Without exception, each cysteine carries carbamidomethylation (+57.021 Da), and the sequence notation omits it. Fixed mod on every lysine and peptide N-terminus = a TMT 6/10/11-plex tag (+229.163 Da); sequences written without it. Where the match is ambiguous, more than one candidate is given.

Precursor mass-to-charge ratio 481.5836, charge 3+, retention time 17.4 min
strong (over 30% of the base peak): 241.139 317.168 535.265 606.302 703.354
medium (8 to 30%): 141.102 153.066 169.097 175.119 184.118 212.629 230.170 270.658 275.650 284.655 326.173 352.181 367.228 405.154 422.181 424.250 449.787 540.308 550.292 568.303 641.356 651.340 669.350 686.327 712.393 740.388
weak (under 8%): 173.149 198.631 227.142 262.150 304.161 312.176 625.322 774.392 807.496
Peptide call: HGGSTAPALCSR, 99%
Modified residues: only the fixed ones | Molecular formula: C56[13C]4H100N19[15N]O19S | Calculated monoisotopic mass: 1441.7299 Da | Cleavages seen: 11 of 11 | Order taken from the database: none
Interpreted peaks:
141.102 → internal AP-CO
169.097 → internal AP
175.119 → y1
184.118 → b1^2
212.629 → b2^2
230.170 → tag ion
241.139 → b3^2
262.150 → y2
275.650 → b4-H2O^2
284.655 → b4^2
326.173 → b5-H2O^2
352.181 → y6^2
367.228 → b1
405.154 → y3-NH3
422.181 → y3
424.250 → b2
535.265 → y4
540.308 → a4
550.292 → b4-H2O
568.303 → b4
606.302 → y5
641.356 → a5
651.340 → b5-H2O
669.350 → b5
686.327 → y6-NH3
703.354 → y6
712.393 → a6
740.388 → b6
774.392 → y7

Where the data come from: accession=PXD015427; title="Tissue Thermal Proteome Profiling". The sample was taken from Rattus norvegicus. Digestion protease: trypsin. Data were collected with HCD fragmentation on Q Exactive.